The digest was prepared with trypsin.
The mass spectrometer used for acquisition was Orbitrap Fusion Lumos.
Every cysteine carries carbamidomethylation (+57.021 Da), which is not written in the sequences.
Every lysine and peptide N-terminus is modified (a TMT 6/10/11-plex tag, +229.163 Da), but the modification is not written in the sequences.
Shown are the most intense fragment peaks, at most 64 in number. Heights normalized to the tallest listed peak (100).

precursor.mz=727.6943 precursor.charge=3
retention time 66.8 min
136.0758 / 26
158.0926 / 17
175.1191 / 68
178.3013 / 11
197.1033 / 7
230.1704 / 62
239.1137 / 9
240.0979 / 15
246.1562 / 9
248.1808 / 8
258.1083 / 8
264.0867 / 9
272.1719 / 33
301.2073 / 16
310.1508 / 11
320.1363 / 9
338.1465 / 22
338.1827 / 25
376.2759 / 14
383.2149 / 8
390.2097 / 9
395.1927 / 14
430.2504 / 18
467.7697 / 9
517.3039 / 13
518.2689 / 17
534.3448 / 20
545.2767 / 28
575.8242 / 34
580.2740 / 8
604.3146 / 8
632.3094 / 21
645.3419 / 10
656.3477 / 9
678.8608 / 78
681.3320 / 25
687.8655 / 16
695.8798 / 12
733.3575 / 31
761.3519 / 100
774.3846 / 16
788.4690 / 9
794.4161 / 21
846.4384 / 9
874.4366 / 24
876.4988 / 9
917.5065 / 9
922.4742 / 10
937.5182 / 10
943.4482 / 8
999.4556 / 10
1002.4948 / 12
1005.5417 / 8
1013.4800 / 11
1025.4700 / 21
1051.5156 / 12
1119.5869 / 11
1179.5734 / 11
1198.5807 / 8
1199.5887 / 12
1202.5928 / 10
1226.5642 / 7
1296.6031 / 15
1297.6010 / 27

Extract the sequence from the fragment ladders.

With a charge of 3+, the precursor at m/z 727.6943 amounts to 2180.061 Da as a neutral molecule.

For the y series, read from the C-terminus and start from water plus a proton (19.018):
y1 175.1191: +156.1013 = R
y3 390.2097: +215.0906 = perhaps N + T, or Q + S (order unknown)
y4 518.2689: +128.0592 = Q
y5 681.3320: +163.0631 = Y
y6 794.4161: +113.0841 = L/I
y7 922.4742: +128.0581 = Q
y8 1051.5156: +129.0414 = E
y9 1179.5734: +128.0578 = Q
Mass difference, last y ion to MH+: 1001.49 = an unread stretch

Reading the b ions from the N-terminus, with a proton (1.007) as the start:
b1 301.2073: +300.2000 = A with the terminal +229.16
b2 430.2504: +129.0431 = E
b3 545.2767: +115.0263 = D
b4 632.3094: +87.0327 = S
b5 761.3519: +129.0425 = E
b6 874.4366: +113.0847 = L/I
b7 1002.4948: +128.0582 = Q

So far the sequence reads AEDSELQQEQLYQ[gap 215.0906]R, with masses in place of the unread parts. L stands for leucine or isoleucine, which have the same mass.

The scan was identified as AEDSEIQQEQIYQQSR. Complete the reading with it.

215.0906: QS, 215.091 by calculation
The peptide's calculated mass is 2180.055 Da.

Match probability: 99%
Identified fragments:
b5	761.3519
y1	175.1191
tag ion	230.1704
a5	733.3575
b3	545.2767
Y immonium	136.0758
y5	681.3320
b6	874.4366
b4	632.3094
y6	794.4161
b2	430.2504
y1-NH3	158.0926
y4	518.2689
b1	301.2073
y8	1051.5156
b7	1002.4948
y9	1179.5734
y7	922.4742
y3	390.2097
a6	846.4384
a4	604.3146